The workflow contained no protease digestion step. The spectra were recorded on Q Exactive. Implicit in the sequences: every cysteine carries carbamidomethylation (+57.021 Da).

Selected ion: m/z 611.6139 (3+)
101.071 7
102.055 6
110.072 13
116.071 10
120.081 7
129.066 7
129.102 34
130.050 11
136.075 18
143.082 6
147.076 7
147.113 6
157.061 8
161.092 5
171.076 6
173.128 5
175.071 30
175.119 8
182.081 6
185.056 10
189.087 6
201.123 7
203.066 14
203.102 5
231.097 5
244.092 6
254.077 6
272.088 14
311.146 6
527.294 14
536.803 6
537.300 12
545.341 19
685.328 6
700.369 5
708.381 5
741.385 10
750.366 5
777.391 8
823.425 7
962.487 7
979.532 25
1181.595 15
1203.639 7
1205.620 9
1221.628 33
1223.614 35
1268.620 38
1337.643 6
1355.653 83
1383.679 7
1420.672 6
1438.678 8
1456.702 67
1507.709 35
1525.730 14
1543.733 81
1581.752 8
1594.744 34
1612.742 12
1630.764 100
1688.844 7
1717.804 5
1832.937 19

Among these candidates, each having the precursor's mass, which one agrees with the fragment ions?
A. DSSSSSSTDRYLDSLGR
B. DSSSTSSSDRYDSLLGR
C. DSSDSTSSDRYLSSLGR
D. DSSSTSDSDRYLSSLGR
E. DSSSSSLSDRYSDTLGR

It is B, DSSSTSSSDRYDSLLGR. Matched b and y ions: 9 for A, 12 for B, 5 for C, 8 for D and 7 for E.

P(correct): 0.99
Fragment assignments: {"Y immonium": 136.075, "int ST-CO": 161.092, "int ST-H2O": 171.076, "int SL-CO": 173.128, "a2": 175.071, "y1": 175.119, "b2-H2O": 185.056, "int ST": 189.087, "int SL": 201.123, "b2": 203.066, "b3-H2O": 272.088, "y5": 545.341, "y7": 823.425, "y8": 979.532, "y10": 1181.595, "y11": 1268.620, "y12-H2O": 1337.643, "y12": 1355.653, "y13-H2O": 1438.678, "y13": 1456.702, "y14-H2O": 1525.730, "y14": 1543.733, "y15-H2O": 1612.742, "y15": 1630.764, "y16": 1717.804}